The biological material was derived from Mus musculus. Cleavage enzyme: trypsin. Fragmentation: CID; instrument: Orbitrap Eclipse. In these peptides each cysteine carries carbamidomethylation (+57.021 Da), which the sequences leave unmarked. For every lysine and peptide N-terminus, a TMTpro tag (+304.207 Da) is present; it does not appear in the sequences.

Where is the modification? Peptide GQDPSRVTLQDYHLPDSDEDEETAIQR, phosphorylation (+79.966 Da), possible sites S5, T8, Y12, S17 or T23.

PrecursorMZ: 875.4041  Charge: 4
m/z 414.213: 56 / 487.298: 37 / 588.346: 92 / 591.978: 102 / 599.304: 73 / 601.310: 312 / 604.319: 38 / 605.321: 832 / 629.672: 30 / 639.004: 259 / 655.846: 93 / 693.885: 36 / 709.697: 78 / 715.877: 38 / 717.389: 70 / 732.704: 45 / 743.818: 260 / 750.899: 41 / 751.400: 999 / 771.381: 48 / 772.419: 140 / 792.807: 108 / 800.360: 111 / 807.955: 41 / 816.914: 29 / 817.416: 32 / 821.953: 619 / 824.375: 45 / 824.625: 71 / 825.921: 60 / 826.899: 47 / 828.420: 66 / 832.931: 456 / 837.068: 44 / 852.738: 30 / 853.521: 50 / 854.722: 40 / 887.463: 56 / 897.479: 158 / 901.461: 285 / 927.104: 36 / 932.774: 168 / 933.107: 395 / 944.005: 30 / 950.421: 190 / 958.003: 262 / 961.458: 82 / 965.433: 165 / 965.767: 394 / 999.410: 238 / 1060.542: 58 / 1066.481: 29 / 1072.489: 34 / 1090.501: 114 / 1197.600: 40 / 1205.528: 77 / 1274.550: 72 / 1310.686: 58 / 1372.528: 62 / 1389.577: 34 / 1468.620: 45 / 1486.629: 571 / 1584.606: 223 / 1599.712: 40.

The modified residue is S17: GQDPSRVTLQDYHLPDS(ph)DEDEETAIQR. Take b13^3 at 601.310, b12^2 at 832.931 and b13^2 at 901.461: this evidence fits S17 and not Y12. With the modification on S17 there is a fit to y5 at 588.346, y8 at 961.458 and y9 at 1090.501; with it on T23 there is not. The ion evidence from b13^3 at 601.310, b11^2 at 751.400 and b12^2 at 832.931 matches a modified S17 and not a modification on T8.

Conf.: very high
Ions assigned: 414.213 (internal-YHL), 487.298 (y4), 588.346 (y5), 601.310 (b13^3), 605.321 (b3), 639.004 (b14^3), 693.885 (b10^2), 709.697 (b16^3), 717.389 (y6), 743.818 (y13-H3PO4^2), 751.400 (b11^2), 792.807 (y13^2), 800.360 (y14-H3PO4^2), 828.420 (y7-H2O), 832.931 (b12^2), 901.461 (b13^2), 950.421 (y16-H3PO4^2), 958.003 (b14^2), 961.458 (y8), 965.433 (y24^3), 965.767 (y24^3 iso1), 999.410 (y16^2), 1072.489 (y9-H2O), 1090.501 (y9), 1205.528 (y10), 1274.550 (y11-H3PO4), 1372.528 (y11), 1389.577 (y12-H3PO4), 1486.629 (y13-H3PO4), 1584.606 (y13), 1599.712 (y14-H3PO4)